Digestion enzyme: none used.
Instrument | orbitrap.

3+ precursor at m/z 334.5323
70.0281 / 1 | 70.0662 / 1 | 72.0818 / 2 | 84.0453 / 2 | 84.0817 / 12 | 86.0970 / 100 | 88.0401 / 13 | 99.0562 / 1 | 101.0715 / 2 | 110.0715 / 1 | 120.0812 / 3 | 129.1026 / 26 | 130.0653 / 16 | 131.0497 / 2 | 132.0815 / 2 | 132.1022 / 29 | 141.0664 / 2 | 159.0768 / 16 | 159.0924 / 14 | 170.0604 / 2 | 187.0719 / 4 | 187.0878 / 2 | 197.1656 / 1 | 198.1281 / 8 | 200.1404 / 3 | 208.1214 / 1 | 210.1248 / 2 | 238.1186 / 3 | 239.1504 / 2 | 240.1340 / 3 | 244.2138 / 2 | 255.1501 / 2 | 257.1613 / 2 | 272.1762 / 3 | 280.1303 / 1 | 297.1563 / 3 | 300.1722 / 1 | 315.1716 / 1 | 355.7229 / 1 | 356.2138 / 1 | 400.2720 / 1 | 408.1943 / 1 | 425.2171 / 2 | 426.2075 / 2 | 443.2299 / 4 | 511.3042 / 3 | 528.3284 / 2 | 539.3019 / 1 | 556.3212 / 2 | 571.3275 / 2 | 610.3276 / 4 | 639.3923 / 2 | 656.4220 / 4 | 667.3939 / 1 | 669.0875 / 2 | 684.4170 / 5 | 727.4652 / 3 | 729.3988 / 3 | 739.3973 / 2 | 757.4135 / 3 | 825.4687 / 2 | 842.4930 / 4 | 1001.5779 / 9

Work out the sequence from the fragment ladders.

The 3+ precursor ion, m/z 334.5323, has neutral mass 1000.575 Da.

Start at 1.007 (a proton) and follow the b series from the N-terminus:
b(n) 187.0719: +186.0646 = a mass that would fit W, or A + D, or E + G
b(n) 315.1716: +128.0997 = K
b(n) 443.2299: +128.0583 = Q
b(n) 571.3275: +128.0976 = K
b(n) 757.4135: +186.0860 = W
From the last b ion to the whole peptide (MH+, less water): 226.16 = maybe L/I + L/I

Reading, N- to C-terminus: <gap 186.0646>KQKW<gap 226.16> (unresolved stretches are given as masses).

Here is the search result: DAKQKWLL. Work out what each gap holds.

- DA: calculated 186.064, observed 186.0646
- LL: calculated 226.168, observed 226.16
Its calculated mass is 1000.571 Da, and the precursor gives 1000.575.

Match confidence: firm
Peak labels: 86.0970 = imm(L/I), 132.1022 = y1, 159.0768 = a2, 159.0924 = imm(W), 88.0401 = a1, 84.0817 = imm(K-NH3), 187.0719 = b2, 443.2299 = b4, 757.4135 = b6, 297.1563 = b3-H2O, 200.1404 = int. AK, 84.0453 = imm(Q-NH3), 425.2171 = b4-H2O, 571.3275 = b5, 739.3973 = b6-H2O, 426.2075 = b4-NH3, 101.0715 = imm(Q), 315.1716 = b3, 300.1722 = int. WL